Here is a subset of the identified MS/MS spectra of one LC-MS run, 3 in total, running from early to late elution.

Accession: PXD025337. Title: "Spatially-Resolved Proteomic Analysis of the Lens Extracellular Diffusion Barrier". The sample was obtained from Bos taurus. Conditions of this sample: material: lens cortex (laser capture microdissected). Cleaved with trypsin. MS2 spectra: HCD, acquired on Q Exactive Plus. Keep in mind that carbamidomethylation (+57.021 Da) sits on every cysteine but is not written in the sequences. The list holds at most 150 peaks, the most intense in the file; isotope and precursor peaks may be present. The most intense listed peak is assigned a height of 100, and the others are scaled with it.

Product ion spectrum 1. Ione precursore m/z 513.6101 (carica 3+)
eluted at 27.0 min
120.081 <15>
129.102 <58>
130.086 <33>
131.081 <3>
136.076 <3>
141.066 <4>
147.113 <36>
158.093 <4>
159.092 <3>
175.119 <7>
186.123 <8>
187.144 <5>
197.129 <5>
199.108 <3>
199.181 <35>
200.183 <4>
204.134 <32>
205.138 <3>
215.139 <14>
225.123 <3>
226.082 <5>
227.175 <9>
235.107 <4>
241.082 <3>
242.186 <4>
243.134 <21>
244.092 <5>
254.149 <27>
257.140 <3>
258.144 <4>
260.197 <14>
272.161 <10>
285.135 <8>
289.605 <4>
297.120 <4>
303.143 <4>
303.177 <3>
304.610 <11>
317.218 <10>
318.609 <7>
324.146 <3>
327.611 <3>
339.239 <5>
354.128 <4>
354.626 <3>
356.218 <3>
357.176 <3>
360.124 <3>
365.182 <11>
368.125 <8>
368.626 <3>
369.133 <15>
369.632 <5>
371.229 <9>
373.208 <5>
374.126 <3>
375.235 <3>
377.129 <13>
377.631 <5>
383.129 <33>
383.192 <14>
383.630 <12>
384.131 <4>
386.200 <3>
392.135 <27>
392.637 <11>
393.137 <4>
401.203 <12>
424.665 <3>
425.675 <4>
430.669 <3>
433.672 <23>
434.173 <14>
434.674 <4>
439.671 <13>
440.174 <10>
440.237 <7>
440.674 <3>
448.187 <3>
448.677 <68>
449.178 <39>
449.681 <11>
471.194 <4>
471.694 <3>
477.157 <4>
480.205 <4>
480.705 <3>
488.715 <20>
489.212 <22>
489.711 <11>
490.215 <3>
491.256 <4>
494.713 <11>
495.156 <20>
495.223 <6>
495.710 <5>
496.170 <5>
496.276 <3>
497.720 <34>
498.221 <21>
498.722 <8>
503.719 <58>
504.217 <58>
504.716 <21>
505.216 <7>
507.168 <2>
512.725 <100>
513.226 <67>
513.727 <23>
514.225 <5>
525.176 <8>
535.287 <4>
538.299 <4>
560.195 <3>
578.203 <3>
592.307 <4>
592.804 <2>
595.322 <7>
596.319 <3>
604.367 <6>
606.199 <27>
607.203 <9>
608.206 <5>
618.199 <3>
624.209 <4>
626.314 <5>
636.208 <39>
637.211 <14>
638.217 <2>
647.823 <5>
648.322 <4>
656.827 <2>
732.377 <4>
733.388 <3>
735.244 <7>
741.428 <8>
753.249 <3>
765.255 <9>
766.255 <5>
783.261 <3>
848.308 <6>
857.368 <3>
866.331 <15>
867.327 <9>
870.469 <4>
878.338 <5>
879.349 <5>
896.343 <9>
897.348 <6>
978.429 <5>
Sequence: LLENAQEHSTVIGK
Match probability: 0.99
Annotated peaks:
- y1-H2O, 129.102
- y1-NH3, 130.086
- y1, 147.113
- y2-H2O, 186.123
- a2, 199.181
- a2 isotope, 200.183
- y2, 204.134
- y2 isotope, 205.138
- b2, 227.175
- y3, 317.218
- b3, 356.218
- y9-NH3++, 491.256
- y10++, 535.287
- y11++, 592.307
- y11++ isotope, 592.804
- y6, 604.367
- y12-H2O++, 647.823
- y12-H2O++ isotope, 648.322
- y12++, 656.827
- y7, 741.428
- y8, 870.469

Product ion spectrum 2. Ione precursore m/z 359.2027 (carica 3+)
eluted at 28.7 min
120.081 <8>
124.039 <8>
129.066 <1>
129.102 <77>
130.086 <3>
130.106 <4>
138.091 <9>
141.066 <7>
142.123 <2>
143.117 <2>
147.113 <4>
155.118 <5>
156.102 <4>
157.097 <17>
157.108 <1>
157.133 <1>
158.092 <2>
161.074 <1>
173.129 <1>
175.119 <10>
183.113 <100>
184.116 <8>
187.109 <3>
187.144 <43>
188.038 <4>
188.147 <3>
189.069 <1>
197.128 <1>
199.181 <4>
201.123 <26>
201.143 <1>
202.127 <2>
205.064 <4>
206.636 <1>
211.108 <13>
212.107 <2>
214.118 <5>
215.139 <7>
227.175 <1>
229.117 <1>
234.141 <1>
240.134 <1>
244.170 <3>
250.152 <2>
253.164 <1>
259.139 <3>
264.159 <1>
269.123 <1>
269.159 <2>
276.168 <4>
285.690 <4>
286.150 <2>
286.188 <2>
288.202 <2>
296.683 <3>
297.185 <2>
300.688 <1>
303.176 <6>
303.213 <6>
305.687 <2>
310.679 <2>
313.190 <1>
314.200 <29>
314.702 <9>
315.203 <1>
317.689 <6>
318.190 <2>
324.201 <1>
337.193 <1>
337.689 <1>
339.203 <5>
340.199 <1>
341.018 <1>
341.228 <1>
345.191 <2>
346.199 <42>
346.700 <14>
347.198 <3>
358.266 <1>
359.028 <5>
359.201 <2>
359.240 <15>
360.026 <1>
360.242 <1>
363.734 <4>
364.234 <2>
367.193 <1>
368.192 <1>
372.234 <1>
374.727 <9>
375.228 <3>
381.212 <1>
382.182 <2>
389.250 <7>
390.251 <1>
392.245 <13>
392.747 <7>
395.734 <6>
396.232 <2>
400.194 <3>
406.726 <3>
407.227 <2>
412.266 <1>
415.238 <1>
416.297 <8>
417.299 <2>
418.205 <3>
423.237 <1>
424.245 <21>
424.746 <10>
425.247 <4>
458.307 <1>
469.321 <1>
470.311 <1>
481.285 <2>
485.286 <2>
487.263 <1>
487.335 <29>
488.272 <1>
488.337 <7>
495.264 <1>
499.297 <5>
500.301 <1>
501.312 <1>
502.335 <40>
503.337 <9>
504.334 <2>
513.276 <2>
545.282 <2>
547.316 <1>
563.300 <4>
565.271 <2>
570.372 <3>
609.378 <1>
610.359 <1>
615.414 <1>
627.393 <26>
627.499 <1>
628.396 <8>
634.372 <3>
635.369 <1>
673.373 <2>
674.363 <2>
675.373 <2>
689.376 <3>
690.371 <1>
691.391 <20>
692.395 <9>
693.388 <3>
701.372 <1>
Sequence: EVGVGM(ox)ALRK
Match probability: 0.99
Annotated peaks:
- y1-H2O, 129.102
- y1-NH3, 130.086
- y1-H2O isotope, 130.106
- y1, 147.113
- a2, 201.123
- a2 isotope, 202.127
- b2-H2O, 211.108
- internal-GVG, 214.118
- b2, 229.117
- y4++, 244.170
- y7+++, 264.159
- y5-CH4SO++, 285.690
- y2, 303.213
- y6-CH4SO++, 314.200
- y6-CH4SO++ isotope, 314.702
- y6-CH4SO++ 2nd isotope, 315.203
- y5++, 317.689
- y5++ isotope, 318.190
- y6-NH3++, 337.689
- internal-ALR, 341.228
- y6++, 346.199
- y6++ isotope, 346.700
- y6++ 2nd isotope, 347.198
- precursor+++, 359.201
- y7-CH4SO++, 363.734
- y7-CH4SO++ isotope, 364.234
- b4-H2O, 367.193
- y8-CH4SO++, 392.245
- y8-CH4SO++ isotope, 392.747
- y7++, 395.734
- y7++ isotope, 396.232
- y3, 416.297
- y3 isotope, 417.299
- y8++, 424.245
- y8++ isotope, 424.746
- y8++ 2nd isotope, 425.247
- y4-H2O, 469.321
- y4-NH3, 470.311
- y4, 487.335
- y4 isotope, 488.337
- y5-CH4SO, 570.372
- y6-CH4SO, 627.393
- y6-CH4SO isotope, 628.396
- y5, 634.372
- y6-NH3, 674.363
- y6, 691.391
- y6 isotope, 692.395
Probably co-isolated: ERNIFDQR, 3+, precursor 359.85. Ions: y1 175.119, b2 286.150, y2 303.176, b3 400.194, y3 418.205, b4 513.276, y4 565.271

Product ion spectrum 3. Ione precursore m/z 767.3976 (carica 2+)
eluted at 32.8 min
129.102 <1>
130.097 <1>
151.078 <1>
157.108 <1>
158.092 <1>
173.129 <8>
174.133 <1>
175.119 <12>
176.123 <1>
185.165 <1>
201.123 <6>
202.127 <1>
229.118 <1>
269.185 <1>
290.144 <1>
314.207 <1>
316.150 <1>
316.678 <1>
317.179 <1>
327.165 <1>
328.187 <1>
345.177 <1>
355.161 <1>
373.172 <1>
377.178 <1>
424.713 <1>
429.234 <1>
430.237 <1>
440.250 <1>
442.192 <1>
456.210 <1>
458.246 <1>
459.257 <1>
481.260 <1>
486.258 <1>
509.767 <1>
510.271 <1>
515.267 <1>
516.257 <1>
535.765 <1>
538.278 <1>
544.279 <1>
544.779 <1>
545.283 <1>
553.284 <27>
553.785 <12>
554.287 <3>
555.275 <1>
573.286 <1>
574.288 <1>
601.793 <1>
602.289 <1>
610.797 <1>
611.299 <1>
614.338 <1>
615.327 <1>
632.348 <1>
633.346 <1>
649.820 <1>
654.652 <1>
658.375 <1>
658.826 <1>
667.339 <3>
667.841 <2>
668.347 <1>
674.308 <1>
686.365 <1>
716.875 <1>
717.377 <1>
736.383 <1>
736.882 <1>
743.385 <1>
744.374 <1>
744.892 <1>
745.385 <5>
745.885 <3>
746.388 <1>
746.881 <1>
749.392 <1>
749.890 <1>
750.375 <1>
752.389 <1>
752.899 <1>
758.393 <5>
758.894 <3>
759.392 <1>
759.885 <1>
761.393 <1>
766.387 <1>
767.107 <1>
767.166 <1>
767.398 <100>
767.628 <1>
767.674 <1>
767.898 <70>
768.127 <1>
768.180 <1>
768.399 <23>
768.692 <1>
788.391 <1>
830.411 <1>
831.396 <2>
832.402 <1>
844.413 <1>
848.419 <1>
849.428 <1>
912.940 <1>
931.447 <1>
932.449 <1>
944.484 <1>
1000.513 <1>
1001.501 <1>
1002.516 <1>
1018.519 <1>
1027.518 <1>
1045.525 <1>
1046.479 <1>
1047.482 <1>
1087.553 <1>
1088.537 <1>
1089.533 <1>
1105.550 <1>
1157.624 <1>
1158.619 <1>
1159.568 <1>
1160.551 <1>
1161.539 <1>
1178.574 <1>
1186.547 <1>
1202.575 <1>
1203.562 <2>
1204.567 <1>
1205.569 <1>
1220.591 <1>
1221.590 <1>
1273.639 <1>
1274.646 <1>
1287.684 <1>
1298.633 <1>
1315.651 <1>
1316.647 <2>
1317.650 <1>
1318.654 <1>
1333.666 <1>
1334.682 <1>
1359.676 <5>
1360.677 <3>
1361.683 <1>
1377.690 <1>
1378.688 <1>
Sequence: TVLDSGISEVRSDR
Match probability: 0.99
Annotated peaks:
- y1-H2O, 157.108
- y1-NH3, 158.092
- a2, 173.129
- a2 isotope, 174.133
- y1, 175.119
- y1 isotope, 176.123
- b2, 201.123
- b2 isotope, 202.127
- internal-LD, 229.118
- y2, 290.144
- b3, 314.207
- internal-LDS, 316.150
- internal-VLD, 328.187
- internal-SGIS, 345.177
- internal-LDSG, 373.172
- y3, 377.178
- y7++, 424.713
- b4, 429.234
- b4 isotope, 430.237
- y8++, 481.260
- y9++, 509.767
- y9++ isotope, 510.271
- y4-H2O, 515.267
- b5, 516.257
- y10-H2O++, 544.279
- y10-H2O++ isotope, 544.779
- y10-H2O++ 2nd isotope, 545.283
- y10++, 553.284
- y10++ isotope, 553.785
- y10++ 2nd isotope, 554.287
- b6-H2O, 555.275
- b6, 573.286
- b6 isotope, 574.288
- y11-H2O++, 601.793
- y11-NH3++, 602.289
- y11++, 610.797
- y11++ isotope, 611.299
- y5-H2O, 614.338
- y5-NH3, 615.327
- y5, 632.348
- y5 isotope, 633.346
- a7, 658.375
- y12-NH3++, 658.826
- y12++, 667.339
- y12++ isotope, 667.841
- y12++ 2nd isotope, 668.347
- b7, 686.365
- y13++, 716.875
- y13++ isotope, 717.377
- y6-H2O, 743.385
- y6-NH3, 744.374
- precursor-H2O++, 758.393
- precursor-H2O++ isotope, 758.894
- precursor-H2O++ 2nd isotope, 759.392
- y6, 761.393
- precursor++, 767.398
- precursor++ isotope, 767.898
- precursor++ 2nd isotope, 768.399
- y7-H2O, 830.411
- y7-NH3, 831.396
- y7-NH3 isotope, 832.402
- y7, 848.419
- y7 isotope, 849.428
- y8-NH3, 944.484
- y9-H2O, 1000.513
- b10, 1001.501
- y9, 1018.519
- y10-H2O, 1087.553
- y10-NH3, 1088.537
- y10-NH3 isotope, 1089.533
- y10, 1105.550
- b11, 1157.624
- b11 isotope, 1158.619
- y11-H2O, 1202.575
- y11-NH3, 1203.562
- y11-NH3 isotope, 1204.567
- y11-NH3 2nd isotope, 1205.569
- y11, 1220.591
- y11 isotope, 1221.590
- y12-H2O, 1315.651
- y12-NH3, 1316.647
- y12-NH3 isotope, 1317.650
- y12-NH3 2nd isotope, 1318.654
- y12, 1333.666
- b13, 1359.676
- b13 isotope, 1360.677
- b13 2nd isotope, 1361.683